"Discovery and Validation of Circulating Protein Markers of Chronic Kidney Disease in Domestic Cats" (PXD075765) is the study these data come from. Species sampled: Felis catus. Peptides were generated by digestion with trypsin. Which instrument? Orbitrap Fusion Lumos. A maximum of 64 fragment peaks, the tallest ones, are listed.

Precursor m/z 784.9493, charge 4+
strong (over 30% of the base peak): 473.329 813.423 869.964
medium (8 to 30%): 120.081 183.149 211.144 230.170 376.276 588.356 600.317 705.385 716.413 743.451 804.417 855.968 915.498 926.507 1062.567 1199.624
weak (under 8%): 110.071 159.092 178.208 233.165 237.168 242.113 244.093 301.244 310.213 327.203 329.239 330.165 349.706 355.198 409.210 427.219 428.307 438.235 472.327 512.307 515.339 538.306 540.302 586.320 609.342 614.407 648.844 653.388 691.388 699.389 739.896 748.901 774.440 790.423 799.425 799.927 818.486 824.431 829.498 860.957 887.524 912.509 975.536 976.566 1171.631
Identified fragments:
* 376.276 = y1
* 473.329 = y2
* 237.168 = y2²⁺
* 588.356 = y3
* 716.413 = y4
* 829.498 = y5
* 976.566 = y6
* 329.239 = b1
* 428.307 = b2
* 515.339 = b3
* 743.451 = b5
* 915.498 = b7
* 1062.567 = b8
* 1199.624 = b9
* 600.317 = b9²⁺
* 648.844 = b10²⁺
* 705.385 = b11²⁺
* 748.901 = b12²⁺
* 813.423 = b13²⁺
* 869.964 = b14²⁺
* 926.507 = b15²⁺
* 699.389 = y4-NH3
* 349.706 = y4-H2O²⁺
* 739.896 = b12-H2O²⁺
* 804.417 = b13-H2O²⁺
* 860.957 = b14-H2O²⁺
* 301.244 = a1
* 1171.631 = a9
* 183.149 = int(PL-CO)
* 211.144 = int(PL)
* 244.093 = int(QD)
* 310.213 = int(PLV)
* 330.165 = int(LSE)
* 427.219 = int(PLSE)
* 540.302 = int(PLSEL)
* 653.388 = int(PLSELI)
* 110.071 = imm H
* 120.081 = imm F
* 230.170 = whole tag
Best match: (+229.16)-VVSLDGN(+0.98)FHPLSELIPLVFIQDPK(+229.16), almost certain
Molecular formula: C142[13C]8H236N30[15N]2O40; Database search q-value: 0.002; Source protein: Alpha-2-macroglobulin (A2M, A0ABI7YCN6); Residues: 137-160; Organism: Felis catus; Order taken from the database: L4-D5, G6-N7, P16-V18